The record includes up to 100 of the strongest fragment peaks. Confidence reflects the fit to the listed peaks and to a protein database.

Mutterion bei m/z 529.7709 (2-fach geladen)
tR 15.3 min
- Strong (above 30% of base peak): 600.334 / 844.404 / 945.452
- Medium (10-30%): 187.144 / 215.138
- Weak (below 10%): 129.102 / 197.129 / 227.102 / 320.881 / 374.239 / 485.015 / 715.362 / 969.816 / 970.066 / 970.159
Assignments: 129.102 -> y1-H2O; 187.144 -> a2; 197.129 -> b2-H2O; 215.138 -> b2; 227.102 -> int PE; 374.239 -> y3; 600.334 -> y5; 715.362 -> y6; 844.404 -> y7; 945.452 -> y8
Top candidate: ITEDPEVQK, probability 99%
Modifications: none; Formula: C45H75N11O18; Monoisotopic mass: 1057.5292 Da; Share of listed intensity explained: 87%; Source protein: mitogen-activated protein kinase kinase (SS50377_15019, V6LK51); Residues: 90-98; Taxon: Spironucleus salmonicida; Observed mass: 1057.527 Da; Order not fixed by the main ion series: P5-E6, V7-K9

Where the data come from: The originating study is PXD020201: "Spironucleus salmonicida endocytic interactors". Sample: Spironucleus salmonicida. Recorded for this sample: extract: native anti-HA co-immunoprecipitation eluate. Proteolysis was carried out with trypsin. The mass spectrometer used for acquisition was Orbitrap Fusion Lumos.